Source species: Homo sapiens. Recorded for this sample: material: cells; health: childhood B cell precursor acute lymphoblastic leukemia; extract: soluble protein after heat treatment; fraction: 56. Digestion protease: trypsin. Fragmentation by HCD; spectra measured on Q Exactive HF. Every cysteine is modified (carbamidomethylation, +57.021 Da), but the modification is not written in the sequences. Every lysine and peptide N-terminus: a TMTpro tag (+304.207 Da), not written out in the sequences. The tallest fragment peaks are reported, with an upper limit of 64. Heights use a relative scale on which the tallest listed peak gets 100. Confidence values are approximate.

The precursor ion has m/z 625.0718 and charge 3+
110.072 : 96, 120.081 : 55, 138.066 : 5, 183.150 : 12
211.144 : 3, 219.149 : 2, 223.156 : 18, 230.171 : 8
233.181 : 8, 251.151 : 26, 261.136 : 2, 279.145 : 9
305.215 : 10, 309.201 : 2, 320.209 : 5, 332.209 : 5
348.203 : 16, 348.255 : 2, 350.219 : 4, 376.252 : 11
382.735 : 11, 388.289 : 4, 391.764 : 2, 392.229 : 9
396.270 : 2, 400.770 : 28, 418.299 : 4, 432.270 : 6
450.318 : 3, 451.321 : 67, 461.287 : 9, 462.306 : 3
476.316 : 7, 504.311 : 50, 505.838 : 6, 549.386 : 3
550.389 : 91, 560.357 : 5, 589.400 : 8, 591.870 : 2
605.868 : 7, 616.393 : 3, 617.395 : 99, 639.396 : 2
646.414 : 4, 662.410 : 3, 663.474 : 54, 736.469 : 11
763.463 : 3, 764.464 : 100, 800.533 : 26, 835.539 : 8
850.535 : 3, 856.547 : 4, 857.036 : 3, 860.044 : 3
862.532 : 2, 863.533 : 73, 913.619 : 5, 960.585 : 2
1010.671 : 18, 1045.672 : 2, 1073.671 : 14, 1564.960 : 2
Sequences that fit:
1. AGAIFVPIHLVK: 0.99
Molecular formula: C78[13C]14H151N17[15N]4O19 | Calculated mass: 1872.1846 Da | Precursor error: +4.8 ppm | Explained intensity: 88% | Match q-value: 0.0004 | From protein: Uncharacterized protein C15orf39 (C15orf39, Q6ZRI6) | Location: 839-850 | Organism: Homo sapiens | Order not fixed by the main ion series: G2-A3
Ion assignments: 110.072 is Imm-H, 120.081 is Imm-F, 183.150 is internal PI-28, 211.144 is internal PI, 223.156 is internal IH-28, 251.151 is internal IH, 305.215 is whole tag, 348.203 is internal PIH, 348.255 is a1, 350.219 is internal HLV, 376.252 is b1, 400.770 is y4^2, 451.321 is y1, 461.287 is internal PIHL, 476.316 is a3, 504.311 is b3, 505.838 is y6^2, 550.389 is y2, 560.357 is internal PIHLV, 589.400 is a4, 605.868 is b9^2, 617.395 is b4, 662.410 is b10^2, 663.474 is y3, 736.469 is a5, 764.464 is b5, 800.533 is y4, 835.539 is a6, 863.533 is b6, 913.619 is y5, 960.585 is b7, 1010.671 is y6, 1045.672 is a8, 1073.671 is b8